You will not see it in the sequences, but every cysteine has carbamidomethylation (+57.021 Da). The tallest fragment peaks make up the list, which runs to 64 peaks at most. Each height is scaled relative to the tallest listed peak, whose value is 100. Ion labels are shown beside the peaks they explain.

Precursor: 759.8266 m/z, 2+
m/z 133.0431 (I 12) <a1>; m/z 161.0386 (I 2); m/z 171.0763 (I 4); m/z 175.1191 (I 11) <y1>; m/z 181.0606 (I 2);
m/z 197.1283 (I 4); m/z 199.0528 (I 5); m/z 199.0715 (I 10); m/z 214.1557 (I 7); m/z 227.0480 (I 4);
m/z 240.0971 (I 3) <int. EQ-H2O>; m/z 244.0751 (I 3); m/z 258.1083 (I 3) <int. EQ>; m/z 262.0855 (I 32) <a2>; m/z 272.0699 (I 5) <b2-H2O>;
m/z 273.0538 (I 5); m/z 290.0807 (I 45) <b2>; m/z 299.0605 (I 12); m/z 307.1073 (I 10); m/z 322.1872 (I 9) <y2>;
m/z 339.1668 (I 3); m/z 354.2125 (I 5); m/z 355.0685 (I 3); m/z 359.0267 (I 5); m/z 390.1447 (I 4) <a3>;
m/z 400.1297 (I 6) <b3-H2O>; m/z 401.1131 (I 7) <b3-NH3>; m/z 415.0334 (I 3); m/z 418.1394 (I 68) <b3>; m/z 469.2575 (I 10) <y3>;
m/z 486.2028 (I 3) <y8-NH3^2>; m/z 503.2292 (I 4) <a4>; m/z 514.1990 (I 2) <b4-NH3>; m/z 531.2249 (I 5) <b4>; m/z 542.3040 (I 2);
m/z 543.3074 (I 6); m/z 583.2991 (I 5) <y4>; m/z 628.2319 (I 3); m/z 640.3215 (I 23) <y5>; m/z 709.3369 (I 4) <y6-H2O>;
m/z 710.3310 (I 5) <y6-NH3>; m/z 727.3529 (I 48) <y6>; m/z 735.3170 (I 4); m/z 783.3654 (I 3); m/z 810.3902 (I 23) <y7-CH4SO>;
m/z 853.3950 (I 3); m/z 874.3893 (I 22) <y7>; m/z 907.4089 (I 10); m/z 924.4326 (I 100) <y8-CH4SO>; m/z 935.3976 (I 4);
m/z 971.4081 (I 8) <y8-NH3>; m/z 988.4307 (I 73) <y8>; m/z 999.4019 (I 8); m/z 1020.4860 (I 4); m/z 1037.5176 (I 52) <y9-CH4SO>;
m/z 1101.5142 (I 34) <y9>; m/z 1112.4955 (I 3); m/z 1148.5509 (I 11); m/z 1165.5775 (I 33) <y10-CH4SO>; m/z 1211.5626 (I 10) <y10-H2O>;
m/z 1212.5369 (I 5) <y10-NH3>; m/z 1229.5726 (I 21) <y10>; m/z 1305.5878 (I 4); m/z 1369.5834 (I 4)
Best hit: CEQINM[Oxidation]SGNFFR
Assignment confidence: 99%
Other contenders: none
PTMs: oxidation on M6 | Molecular formula: C63H95N19O21S2 | Theoretical neutral mass: 1517.6391 Da | Backbone bonds with an ion: 10 of 11 | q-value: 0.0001 | Source protein: Large ribosomal subunit protein uL13 (LOC113507777, A0A7E5X019) | Location: 40-51 | Taxon: Trichoplusia ni | Precursor neutral mass: 1517.639 Da | Residues whose order the peaks leave open: C1-E2

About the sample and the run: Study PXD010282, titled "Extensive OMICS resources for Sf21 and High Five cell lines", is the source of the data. Species in the dataset: Spodoptera frugiperda and Trichoplusia ni. The protease here was trypsin. Note that fragments of known charge are reported as if singly charged.